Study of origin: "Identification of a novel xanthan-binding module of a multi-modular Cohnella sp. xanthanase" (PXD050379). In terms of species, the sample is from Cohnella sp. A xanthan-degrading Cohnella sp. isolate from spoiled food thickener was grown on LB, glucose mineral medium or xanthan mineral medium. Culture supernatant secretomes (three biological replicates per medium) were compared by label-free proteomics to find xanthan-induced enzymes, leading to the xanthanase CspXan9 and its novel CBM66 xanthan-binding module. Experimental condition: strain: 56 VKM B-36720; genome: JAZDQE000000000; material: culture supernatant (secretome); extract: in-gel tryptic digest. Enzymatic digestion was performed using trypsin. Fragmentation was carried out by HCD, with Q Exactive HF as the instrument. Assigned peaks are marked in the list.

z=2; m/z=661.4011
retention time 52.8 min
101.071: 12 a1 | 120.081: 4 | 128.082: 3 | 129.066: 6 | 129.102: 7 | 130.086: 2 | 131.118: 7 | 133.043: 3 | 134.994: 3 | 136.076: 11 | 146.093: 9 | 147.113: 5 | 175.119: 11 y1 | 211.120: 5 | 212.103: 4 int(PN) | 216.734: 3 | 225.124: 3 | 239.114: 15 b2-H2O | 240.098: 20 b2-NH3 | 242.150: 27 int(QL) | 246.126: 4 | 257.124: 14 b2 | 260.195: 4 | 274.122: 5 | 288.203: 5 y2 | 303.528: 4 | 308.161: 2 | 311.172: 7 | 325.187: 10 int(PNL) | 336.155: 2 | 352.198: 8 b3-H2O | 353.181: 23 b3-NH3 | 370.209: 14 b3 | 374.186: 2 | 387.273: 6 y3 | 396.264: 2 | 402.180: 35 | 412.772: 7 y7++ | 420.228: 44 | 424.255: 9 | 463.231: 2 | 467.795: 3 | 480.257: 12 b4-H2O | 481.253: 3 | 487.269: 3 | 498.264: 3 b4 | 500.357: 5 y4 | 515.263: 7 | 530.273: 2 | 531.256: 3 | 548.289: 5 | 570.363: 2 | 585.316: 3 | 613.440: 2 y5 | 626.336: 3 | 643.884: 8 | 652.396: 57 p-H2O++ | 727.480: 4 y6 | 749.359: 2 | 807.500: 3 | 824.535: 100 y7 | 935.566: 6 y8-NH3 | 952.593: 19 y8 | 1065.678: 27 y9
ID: QQLQPNLLVIR
Chance of being right: 0.99
Modified residues: none | Molecular formula: C59H104N18O16 | Theoretical neutral mass: 1320.7878 Da | Error: -0.1 ppm | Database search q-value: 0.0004 | Protein: Glucose-6-phosphate 1-dehydrogenase (zwf, A0ABT6TML4) | Measured neutral mass: 1320.788 Da